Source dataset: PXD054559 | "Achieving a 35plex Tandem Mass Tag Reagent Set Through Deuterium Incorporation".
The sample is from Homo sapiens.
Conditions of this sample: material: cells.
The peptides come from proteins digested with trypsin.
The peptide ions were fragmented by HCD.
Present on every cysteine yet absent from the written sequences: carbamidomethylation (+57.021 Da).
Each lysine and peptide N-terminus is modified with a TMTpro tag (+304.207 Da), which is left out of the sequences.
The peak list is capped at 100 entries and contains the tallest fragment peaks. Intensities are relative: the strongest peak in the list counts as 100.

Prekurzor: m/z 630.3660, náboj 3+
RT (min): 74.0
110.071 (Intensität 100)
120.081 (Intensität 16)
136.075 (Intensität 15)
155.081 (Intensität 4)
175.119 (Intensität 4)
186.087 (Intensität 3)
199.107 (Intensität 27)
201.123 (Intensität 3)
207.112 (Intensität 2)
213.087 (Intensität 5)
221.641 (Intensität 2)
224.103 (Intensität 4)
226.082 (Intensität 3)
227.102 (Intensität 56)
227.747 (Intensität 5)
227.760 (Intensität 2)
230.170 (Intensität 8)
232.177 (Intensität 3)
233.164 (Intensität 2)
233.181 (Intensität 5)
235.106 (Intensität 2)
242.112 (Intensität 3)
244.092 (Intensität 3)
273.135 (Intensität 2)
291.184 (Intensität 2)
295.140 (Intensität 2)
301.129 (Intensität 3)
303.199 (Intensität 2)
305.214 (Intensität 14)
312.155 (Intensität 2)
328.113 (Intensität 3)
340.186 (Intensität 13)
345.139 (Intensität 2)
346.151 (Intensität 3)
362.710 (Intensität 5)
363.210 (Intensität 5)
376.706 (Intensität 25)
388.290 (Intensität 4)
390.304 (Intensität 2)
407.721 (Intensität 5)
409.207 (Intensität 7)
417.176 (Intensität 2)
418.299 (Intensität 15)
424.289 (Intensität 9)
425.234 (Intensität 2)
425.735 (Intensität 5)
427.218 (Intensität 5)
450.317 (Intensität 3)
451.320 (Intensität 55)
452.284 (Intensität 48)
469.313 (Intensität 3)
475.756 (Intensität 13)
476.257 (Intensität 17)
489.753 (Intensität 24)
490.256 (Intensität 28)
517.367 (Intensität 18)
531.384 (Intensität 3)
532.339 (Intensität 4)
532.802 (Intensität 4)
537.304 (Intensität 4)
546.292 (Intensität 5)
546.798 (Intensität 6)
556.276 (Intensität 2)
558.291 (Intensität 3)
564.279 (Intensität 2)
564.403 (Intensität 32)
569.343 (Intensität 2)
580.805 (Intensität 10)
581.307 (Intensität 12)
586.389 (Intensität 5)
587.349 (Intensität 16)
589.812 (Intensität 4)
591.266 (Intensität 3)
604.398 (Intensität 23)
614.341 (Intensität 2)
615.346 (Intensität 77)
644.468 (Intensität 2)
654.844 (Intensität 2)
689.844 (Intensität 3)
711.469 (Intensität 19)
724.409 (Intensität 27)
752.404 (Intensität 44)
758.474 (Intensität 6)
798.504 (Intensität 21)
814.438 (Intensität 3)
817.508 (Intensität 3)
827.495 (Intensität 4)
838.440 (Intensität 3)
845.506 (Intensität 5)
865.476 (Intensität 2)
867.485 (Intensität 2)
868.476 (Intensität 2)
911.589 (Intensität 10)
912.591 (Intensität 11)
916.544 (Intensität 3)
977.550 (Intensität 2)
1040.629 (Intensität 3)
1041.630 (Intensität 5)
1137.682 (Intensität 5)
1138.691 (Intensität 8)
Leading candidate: FYHPELSFLK 99%
Modifications: only the fixed ones
Chemical formula: C80[13C]14H139N15[15N]4O21
Theoretical neutral mass: 1888.0744 Da
Error: +0.9 ppm
Matched intensity: 73%
Backbone bonds with an ion: 9 of 9
Source protein: Nephrocystin-4 (NPHP4, O75161)
Position in protein: 1136-1145
Order not shown by the fragments: none
Ions assigned:
- H immonium, 110.071
- F immonium, 120.081
- Y immonium, 136.075
- internal PE-CO, 199.107
- internal LS, 201.123
- internal SF-CO, 207.112
- internal PE, 227.102
- internal SF, 235.106
- internal YH-CO, 273.135
- internal YH, 301.129
- intact tag, 305.214
- internal PEL, 340.186
- b3²⁺, 376.706
- a1, 424.289
- b4²⁺, 425.234
- internal PELS, 427.218
- y1, 451.320
- b1, 452.284
- b5²⁺, 489.753
- b5²⁺+i, 490.256
- b6²⁺, 546.292
- b6²⁺+i, 546.798
- y2, 564.403
- y7²⁺, 569.343
- b7-H2O²⁺, 580.805
- b7-H2O²⁺+i, 581.307
- a2, 587.349
- b7²⁺, 589.812
- b2, 615.346
- y3, 711.469
- a3, 724.409
- b3, 752.404
- y4, 798.504
- y5, 911.589
- y5+i, 912.591
- y6, 1040.629
- y7, 1137.682